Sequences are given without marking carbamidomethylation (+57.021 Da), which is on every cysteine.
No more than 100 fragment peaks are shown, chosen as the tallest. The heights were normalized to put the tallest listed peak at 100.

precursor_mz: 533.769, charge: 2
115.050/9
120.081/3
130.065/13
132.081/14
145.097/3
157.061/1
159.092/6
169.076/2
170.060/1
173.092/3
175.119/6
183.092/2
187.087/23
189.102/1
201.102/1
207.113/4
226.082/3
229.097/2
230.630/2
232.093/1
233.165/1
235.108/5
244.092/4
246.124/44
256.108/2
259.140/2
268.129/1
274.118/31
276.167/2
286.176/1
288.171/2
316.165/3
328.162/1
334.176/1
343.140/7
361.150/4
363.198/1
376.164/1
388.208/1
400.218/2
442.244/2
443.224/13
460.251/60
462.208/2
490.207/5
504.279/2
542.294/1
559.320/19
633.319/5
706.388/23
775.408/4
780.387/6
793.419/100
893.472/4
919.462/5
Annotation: 175.119 y1 +R, 276.167 y2 +T, 363.198 y3 +S, 460.251 y4 +P, 230.630 y4²⁺, 559.320 y5 +V, 706.388 y6 +F, 793.419 y7 +S, 274.118 b2 +SW, 361.150 b3 +S, 259.140 y2-NH3, 442.244 y4-H2O, 443.224 y4-NH3, 542.294 y5-NH3, 775.408 y7-H2O, 388.208 y7-H2O²⁺, 256.108 b2-H2O, 343.140 b3-H2O, 490.207 b4-H2O, 246.124 a2, 207.113 internal-SF-CO, 235.108 internal-SF, 316.165 internal-SFV-H2O, 334.176 internal-SFV, 120.081 imm. F, 159.092 imm. W
Top hit: SWSFVPSTR (prob. 0.99)
Elemental formula: C49H71N13O14 | Calculated monoisotopic mass: 1065.5243 Da | Order not fixed by the main ion series: S1-W2

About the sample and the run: Sample species: Homo sapiens. Proteins were proteolysed with trypsin. Fragmentation was done with HCD.